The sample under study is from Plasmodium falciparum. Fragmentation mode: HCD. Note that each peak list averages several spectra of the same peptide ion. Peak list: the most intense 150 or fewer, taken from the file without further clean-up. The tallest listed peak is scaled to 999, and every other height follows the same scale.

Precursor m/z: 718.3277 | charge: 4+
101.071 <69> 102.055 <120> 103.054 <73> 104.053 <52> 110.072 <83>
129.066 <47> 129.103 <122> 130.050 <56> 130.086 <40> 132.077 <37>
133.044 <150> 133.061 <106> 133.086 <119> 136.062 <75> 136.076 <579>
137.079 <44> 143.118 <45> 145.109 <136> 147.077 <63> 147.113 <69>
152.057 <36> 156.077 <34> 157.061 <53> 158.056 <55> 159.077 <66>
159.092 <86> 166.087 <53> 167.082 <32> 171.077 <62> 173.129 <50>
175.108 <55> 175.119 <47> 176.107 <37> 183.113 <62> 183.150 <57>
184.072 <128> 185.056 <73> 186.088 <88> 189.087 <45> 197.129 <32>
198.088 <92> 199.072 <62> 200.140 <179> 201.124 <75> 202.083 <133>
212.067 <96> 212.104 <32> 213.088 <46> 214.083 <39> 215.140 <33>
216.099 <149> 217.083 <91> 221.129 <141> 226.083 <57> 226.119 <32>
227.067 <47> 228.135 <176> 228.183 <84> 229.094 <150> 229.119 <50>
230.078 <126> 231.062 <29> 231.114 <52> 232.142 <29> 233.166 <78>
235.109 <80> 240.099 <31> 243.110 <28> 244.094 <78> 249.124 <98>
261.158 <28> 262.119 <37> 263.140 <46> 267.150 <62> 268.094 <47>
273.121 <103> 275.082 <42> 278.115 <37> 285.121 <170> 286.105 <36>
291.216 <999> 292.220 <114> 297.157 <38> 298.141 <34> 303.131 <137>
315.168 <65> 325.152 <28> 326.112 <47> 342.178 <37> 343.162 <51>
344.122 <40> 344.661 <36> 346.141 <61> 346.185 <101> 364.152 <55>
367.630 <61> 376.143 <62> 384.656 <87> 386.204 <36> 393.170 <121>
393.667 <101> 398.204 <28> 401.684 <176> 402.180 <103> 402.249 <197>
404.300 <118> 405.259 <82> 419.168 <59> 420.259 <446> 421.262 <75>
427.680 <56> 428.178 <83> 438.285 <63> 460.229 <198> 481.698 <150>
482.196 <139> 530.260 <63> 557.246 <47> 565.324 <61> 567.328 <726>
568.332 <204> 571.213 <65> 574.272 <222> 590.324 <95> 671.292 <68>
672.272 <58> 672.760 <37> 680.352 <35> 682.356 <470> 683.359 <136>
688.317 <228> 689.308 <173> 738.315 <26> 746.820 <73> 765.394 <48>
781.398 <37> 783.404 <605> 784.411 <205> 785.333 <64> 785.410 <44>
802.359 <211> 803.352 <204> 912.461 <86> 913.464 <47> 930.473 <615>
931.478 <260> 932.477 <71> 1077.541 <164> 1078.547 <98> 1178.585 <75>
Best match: [+144.1021]-SNNNNNC[+57.0215]GSSANISNTFFTDFEK[+144.1021]
Probability: 0.99
Molecular formula: C114[13C]6H180N34[15N]2O44S; Backbone bonds with an ion: 14 of 22
Fragment annotation: 102.055 Imm-E, 133.044 Imm-C(cam), 145.109 whole tag, 159.077 SA internal, 173.129 IS-CO internal, 183.113 IS-H2O internal, 184.072 SN-H2O internal, 186.088 AN internal, 189.087 TD-CO internal, 198.088 NT-H2O internal, 199.072 TD-H2O internal, 200.140 NI-CO internal, 201.124 IS internal, 202.083 SN internal, 216.099 NT internal, 217.083 TD internal, 221.129 TF-CO internal, 228.135 NI internal, 229.094 NN internal, 231.114 TF-H2O internal, 232.142 b1, 249.124 TF internal, 273.121 SAN internal, 275.082 NC[+57.0215] internal, 285.121 SNT-H2O internal, 291.216 y1, 292.220 y1 isotope, 297.157 NIS-H2O internal, 303.131 SNT internal, 315.168 NIS internal, 346.141 FTD-H2O internal, 346.185 b2, 364.152 FTD internal, 386.204 SANI internal, 402.249 y2-H2O, 420.259 y2, 421.262 y2 isotope, 460.229 b3, 557.246 b4-NH3, 567.328 y3, 568.332 y3 isotope, 574.272 b4, 671.292 b5-NH3, 682.356 y4, 683.359 y4 isotope, 688.317 b5, 689.308 b5 isotope, 765.394 y5-H2O, 783.404 y5, 784.411 y5 isotope, 785.333 b6-NH3, 785.410 y5 2nd isotope, 802.359 b6, 803.352 b6 isotope, 912.461 y6-H2O, 913.464 y6-H2O isotope, 930.473 y6, 931.478 y6 isotope, 932.477 y6 2nd isotope, 1077.541 y7, 1078.547 y7 isotope, 1178.585 y8